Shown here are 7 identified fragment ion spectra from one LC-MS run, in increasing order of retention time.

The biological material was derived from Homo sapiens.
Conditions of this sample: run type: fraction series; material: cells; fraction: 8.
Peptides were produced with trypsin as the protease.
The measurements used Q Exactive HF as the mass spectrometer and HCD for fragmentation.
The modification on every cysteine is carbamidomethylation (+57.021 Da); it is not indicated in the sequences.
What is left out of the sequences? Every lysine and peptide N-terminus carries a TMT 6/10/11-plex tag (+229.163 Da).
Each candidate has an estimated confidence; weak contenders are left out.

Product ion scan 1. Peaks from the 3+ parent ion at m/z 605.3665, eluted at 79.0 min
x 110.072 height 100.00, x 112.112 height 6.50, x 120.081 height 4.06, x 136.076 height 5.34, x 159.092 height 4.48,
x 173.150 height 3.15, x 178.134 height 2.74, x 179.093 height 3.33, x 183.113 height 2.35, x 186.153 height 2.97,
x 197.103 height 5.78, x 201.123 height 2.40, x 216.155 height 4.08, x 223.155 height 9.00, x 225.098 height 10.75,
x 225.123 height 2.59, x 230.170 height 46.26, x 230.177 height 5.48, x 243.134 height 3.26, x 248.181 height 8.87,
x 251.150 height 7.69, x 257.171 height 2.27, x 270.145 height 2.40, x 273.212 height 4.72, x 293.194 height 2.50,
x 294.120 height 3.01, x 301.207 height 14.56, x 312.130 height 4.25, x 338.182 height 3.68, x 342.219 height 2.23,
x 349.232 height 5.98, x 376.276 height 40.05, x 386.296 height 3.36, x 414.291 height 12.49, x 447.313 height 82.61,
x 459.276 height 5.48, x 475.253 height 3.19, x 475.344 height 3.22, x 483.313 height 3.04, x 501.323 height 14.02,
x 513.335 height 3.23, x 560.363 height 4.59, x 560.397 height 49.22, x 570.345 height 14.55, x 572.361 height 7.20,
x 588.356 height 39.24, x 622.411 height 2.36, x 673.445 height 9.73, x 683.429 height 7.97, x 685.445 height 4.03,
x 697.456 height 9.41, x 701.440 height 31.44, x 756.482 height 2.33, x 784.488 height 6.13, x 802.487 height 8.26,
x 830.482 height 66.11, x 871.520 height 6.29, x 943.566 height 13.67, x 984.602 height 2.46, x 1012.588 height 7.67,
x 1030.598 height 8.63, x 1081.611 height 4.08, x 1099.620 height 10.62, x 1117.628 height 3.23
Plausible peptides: {"ALSSLELSSHLAK": 0.99}
Fragment assignments:
376.276	y1
447.313	y2
560.397	y3
697.456	y4
349.232	y4++
784.488	y5
871.520	y6
984.602	y7
301.207	b1
414.291	b2
501.323	b3
588.356	b4
701.440	b5
830.482	b6
943.566	b7
1030.598	b8
1117.628	b9
483.313	b3-H2O
570.345	b4-H2O
683.429	b5-H2O
1012.588	b8-H2O
1099.620	b9-H2O
273.212	a1
386.296	a2
560.363	a4
673.445	a5
802.487	a6
183.113	internal LS-H2O
197.103	internal SH-CO
201.123	internal LS
223.155	internal HL-CO
225.098	internal SH
225.123	internal LE-H2O
243.134	internal LE
251.150	internal HL
294.120	internal SSH-H2O
312.130	internal SSH
338.182	internal SHL
110.072	imm. H
230.170	cleaved tag

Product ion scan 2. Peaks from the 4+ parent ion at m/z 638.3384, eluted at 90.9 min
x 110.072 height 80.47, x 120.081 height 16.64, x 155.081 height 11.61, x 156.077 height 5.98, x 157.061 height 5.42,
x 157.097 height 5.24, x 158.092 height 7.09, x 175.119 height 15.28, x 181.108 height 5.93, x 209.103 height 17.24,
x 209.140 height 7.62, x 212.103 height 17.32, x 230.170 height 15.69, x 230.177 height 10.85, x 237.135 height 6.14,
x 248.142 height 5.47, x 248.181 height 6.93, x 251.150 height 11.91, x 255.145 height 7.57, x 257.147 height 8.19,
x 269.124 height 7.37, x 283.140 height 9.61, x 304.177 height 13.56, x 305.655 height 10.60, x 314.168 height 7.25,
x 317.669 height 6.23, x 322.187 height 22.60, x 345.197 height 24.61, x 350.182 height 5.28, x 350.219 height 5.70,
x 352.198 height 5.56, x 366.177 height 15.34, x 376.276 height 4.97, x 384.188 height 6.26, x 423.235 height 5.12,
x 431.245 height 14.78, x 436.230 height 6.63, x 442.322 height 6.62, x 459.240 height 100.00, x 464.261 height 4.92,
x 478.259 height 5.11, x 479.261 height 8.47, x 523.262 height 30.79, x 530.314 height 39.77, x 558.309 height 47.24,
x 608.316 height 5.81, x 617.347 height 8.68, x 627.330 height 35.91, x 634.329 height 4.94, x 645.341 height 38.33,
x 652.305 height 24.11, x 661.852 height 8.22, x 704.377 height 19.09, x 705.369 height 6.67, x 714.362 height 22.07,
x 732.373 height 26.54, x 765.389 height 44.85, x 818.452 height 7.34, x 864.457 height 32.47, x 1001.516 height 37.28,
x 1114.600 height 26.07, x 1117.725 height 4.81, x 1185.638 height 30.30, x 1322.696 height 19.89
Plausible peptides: {"DNVSSPGGATIHALHVLESGGFR": 0.99}
Fragment assignments:
175.119	y1
322.187	y2
436.230	y4
523.262	y5
652.305	y6
765.389	y7
864.457	y8
1001.516	y9
1114.600	y10
1185.638	y11
1322.696	y12
661.852	y12++
479.261	y13+++
345.197	b1
459.240	b2
558.309	b3
645.341	b4
732.373	b5
158.092	y1-NH3
304.177	y2-H2O
627.330	b4-H2O
714.362	b5-H2O
431.245	a2
530.314	a3
617.347	a4
704.377	a5
155.081	internal PG
181.108	internal HA-CO
209.103	internal HA
209.140	internal HV-CO
212.103	internal PGG
237.135	internal HV
251.150	internal IH
283.140	internal PGGA
350.219	internal LHV
352.198	internal TIH
384.188	internal PGGAT
423.235	internal ATIH
110.072	imm. H
120.081	imm. F
230.170	cleaved tag

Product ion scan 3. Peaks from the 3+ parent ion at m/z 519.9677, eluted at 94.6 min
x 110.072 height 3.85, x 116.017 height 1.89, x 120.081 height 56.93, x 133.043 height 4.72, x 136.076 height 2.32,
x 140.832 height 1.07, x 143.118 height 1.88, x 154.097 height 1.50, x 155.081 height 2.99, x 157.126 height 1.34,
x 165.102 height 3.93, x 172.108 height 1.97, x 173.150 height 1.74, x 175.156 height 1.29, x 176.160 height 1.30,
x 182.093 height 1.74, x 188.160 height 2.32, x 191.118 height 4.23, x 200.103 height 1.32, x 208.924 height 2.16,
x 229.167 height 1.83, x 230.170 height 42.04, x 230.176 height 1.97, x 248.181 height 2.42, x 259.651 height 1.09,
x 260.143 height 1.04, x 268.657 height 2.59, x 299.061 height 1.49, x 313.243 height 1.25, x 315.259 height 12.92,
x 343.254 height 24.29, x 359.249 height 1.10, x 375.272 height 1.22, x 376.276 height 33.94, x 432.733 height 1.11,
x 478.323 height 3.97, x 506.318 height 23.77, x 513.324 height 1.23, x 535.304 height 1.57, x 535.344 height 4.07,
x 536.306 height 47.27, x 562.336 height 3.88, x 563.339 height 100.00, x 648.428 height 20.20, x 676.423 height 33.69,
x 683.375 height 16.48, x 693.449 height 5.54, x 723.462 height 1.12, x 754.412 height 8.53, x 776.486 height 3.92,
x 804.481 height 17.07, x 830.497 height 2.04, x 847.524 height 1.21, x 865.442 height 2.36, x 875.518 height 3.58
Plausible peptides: {"LYGIQAFCK": 0.99}
Fragment assignments:
376.276	y1
536.306	y2
268.657	y2++
683.375	y3
754.412	y4
343.254	b1
506.318	b2
563.339	b3
676.423	b4
804.481	b5
875.518	b6
359.249	y1-NH3
260.143	y2-NH3++
865.442	y5-NH3
315.259	a1
478.323	a2
535.344	a3
648.428	a4
776.486	a5
847.524	a6
172.108	internal QA-CO
200.103	internal QA
120.081	imm. F
133.043	imm. C(cam)
136.076	imm. Y
230.170	cleaved tag

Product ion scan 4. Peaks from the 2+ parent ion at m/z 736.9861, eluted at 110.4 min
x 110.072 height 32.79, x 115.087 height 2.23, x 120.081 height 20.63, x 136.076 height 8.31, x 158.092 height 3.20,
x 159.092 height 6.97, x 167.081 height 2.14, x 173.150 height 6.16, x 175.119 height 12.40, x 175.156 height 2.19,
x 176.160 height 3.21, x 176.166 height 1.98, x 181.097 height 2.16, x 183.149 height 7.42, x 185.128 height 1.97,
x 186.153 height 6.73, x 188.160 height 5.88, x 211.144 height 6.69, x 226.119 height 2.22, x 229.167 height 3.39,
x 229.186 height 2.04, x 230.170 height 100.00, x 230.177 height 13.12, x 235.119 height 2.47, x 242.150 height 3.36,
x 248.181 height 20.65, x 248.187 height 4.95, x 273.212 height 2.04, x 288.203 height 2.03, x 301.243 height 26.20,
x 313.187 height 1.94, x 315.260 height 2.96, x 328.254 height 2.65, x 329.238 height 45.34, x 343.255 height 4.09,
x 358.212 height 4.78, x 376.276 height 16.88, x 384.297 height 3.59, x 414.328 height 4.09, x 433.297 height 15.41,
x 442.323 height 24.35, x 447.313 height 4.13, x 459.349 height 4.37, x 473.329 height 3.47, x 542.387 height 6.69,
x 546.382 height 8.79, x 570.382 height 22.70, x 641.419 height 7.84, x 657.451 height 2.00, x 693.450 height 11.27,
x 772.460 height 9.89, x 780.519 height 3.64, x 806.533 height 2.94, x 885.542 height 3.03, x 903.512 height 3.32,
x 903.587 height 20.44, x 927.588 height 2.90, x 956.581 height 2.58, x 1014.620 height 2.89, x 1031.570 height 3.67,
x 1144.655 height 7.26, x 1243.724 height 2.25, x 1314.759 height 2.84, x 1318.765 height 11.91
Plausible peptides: {"VIQPIFLGK": 0.99}
Fragment assignments:
376.276	y1
433.297	y2
546.382	y3
693.450	y4
806.533	y5
903.587	y6
329.238	b1
442.323	b2
570.382	b3
780.519	b5
927.588	b6
1014.620	y7-NH3
301.243	a1
414.328	a2
542.387	a3
358.212	internal PIF
120.081	imm. F
230.170	cleaved tag
Apparently also in the isolation window: VLQAMLATQLR/2 at m/z 736.95, with y1 175.119, y2 288.203, b4 641.419, b5 772.460, b6 885.542, y8 903.512, b7 956.581, y9 1031.570, y10 1144.655

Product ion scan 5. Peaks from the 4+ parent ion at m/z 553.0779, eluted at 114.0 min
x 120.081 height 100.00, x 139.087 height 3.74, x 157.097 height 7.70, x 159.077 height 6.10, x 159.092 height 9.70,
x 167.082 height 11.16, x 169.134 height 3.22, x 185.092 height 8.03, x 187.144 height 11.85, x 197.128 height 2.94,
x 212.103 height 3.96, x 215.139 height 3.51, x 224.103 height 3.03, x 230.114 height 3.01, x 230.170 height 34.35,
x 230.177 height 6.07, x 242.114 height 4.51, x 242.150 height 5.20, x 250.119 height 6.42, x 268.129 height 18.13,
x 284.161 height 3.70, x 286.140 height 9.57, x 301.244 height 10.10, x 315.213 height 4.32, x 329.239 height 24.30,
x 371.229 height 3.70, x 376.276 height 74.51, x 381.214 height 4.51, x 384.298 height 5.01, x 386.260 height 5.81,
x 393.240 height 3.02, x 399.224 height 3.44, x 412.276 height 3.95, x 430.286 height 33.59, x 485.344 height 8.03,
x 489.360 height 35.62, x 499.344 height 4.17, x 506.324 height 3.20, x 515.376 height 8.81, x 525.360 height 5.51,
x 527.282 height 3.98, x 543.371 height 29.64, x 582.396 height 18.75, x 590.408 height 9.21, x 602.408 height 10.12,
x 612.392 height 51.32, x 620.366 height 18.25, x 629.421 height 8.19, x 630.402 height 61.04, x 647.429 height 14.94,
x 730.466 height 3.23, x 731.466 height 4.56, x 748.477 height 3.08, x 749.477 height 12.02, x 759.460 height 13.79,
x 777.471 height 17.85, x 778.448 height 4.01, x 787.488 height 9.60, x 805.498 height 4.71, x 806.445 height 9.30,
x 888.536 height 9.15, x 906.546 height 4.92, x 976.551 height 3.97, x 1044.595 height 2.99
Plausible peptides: {"VTLSFPSTLQTGTGTLK": 0.99}
Fragment assignments:
376.276	y1
489.360	y2
590.408	y3
647.429	y4
748.477	y5
805.498	y6
906.546	y7
329.239	b1
430.286	b2
543.371	b3
630.402	b4
777.471	b5
629.421	y4-H2O
315.213	y4-H2O++
730.466	y5-H2O
787.488	y6-H2O
888.536	y7-H2O
412.276	b2-H2O
525.360	b3-H2O
612.392	b4-H2O
759.460	b5-H2O
1044.595	b8-H2O
301.244	a1
515.376	a3
602.408	a4
749.477	a5
157.097	internal PS-CO
159.077	internal TG
167.082	internal PS-H2O
185.092	internal PS
187.144	internal TL-CO
197.128	internal TL-H2O
212.103	internal QT-H2O
215.139	internal TL
230.114	internal QT
242.150	internal LQ
268.129	internal PST-H2O
286.140	internal PST
399.224	internal PSTL
527.282	internal PSTLQ
120.081	imm. F
230.170	cleaved tag

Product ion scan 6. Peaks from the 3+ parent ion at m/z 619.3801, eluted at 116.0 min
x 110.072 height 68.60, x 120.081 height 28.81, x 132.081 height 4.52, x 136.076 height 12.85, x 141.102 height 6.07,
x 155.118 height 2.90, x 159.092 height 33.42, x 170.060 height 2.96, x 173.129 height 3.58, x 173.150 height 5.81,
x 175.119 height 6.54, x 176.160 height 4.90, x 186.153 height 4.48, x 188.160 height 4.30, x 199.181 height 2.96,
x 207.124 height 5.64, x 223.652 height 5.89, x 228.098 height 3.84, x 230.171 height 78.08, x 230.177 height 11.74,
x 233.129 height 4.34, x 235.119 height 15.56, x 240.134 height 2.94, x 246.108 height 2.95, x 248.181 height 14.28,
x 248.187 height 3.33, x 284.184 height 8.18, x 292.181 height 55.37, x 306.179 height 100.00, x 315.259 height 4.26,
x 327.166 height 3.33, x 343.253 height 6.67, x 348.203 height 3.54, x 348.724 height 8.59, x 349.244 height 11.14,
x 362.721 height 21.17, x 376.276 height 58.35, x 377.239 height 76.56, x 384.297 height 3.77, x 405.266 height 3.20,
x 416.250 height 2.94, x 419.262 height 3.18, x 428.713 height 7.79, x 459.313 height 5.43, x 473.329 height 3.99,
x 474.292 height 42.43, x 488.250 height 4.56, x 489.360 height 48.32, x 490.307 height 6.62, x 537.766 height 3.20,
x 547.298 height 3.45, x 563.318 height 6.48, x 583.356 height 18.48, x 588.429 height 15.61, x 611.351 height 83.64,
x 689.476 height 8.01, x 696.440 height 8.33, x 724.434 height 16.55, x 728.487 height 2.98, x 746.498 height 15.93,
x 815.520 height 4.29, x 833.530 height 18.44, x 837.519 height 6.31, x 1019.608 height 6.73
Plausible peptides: {"FPHLLWSGTVLK": 0.99}
Fragment assignments:
376.276	y1
489.360	y2
588.429	y3
689.476	y4
746.498	y5
833.530	y6
1019.608	y7
377.239	b1
474.292	b2
611.351	b3
306.179	b3++
724.434	b4
362.721	b4++
837.519	b5
419.262	b5++
728.487	y5-H2O
815.520	y6-H2O
349.244	a1
583.356	a3
696.440	a4
207.124	internal PH-CO
228.098	internal SGT-H2O
235.119	internal PH
246.108	internal SGT
348.203	internal PHL
110.072	imm. H
120.081	imm. F
159.092	imm. W
230.171	cleaved tag

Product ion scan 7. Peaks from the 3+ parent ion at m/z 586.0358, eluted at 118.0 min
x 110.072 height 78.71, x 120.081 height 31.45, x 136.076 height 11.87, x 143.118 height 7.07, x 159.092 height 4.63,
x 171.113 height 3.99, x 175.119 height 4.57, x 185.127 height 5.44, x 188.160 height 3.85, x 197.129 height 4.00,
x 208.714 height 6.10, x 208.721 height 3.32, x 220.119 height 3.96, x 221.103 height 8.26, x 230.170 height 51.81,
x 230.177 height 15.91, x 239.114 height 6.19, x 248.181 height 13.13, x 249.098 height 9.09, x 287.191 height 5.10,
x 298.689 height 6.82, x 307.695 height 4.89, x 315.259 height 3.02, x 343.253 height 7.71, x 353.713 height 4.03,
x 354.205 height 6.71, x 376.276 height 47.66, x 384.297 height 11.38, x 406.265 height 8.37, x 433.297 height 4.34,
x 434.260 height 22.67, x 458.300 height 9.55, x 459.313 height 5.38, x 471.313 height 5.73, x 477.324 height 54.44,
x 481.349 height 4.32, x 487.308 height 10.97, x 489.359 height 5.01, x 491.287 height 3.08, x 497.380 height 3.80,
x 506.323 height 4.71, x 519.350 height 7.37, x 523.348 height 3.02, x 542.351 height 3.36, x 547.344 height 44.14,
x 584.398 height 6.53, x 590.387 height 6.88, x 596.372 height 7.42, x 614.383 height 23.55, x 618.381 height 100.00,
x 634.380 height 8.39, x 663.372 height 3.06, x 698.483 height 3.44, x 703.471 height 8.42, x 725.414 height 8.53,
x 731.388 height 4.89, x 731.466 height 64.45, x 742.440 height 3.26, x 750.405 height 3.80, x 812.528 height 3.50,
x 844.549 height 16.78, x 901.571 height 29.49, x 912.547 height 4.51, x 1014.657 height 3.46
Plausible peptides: {"GFLALLGLQHTK": 0.99}
Fragment assignments:
376.276	y1
477.324	y2
614.383	y3
307.695	y3++
742.440	y4
912.547	y6
287.191	b1
434.260	b2
547.344	b3
618.381	b4
731.466	b5
844.549	b6
901.571	b7
1014.657	b8
459.313	y2-H2O
596.372	y3-H2O
298.689	y3-H2O++
725.414	y4-NH3
406.265	a2
519.350	a3
590.387	a4
703.471	a5
143.118	internal LG-CO
171.113	internal LG
185.127	internal LA
221.103	internal HT-H2O
239.114	internal HT
110.072	imm. H
120.081	imm. F
230.170	cleaved tag